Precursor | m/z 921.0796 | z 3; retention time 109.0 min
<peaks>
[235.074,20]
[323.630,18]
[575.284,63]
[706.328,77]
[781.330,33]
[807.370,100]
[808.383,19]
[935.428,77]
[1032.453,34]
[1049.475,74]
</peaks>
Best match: M[Oxidation]SADFGRPSLDYENLNQTMSQANR
Confidence: 90%
Calculated mass: 2760.2232 Da
Matched intensity: 93%
Protein's organism: Saccharomyces cerevisiae
Stretches of unproven order: M1-S2, A3-R7, P8-L15, S20-R24
Peak identities:
235.07	b2
575.28	y5
706.33	y6
781.33	b7
807.37	y7
935.43	y8
1032.45	y9-NH3
1049.48	y9

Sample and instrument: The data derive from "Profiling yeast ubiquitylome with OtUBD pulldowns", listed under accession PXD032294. Sample source (organism): Saccharomyces cerevisiae. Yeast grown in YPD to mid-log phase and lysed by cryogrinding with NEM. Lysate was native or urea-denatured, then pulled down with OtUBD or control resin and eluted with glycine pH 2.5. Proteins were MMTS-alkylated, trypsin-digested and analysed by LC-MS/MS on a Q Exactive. Sample details: material: whole cell lysate, affinity pulldown eluate; medium: YPD; time: mid-exponential phase. Proteolytic enzyme: trypsin. Tandem mass spectra were obtained on Q Exactive.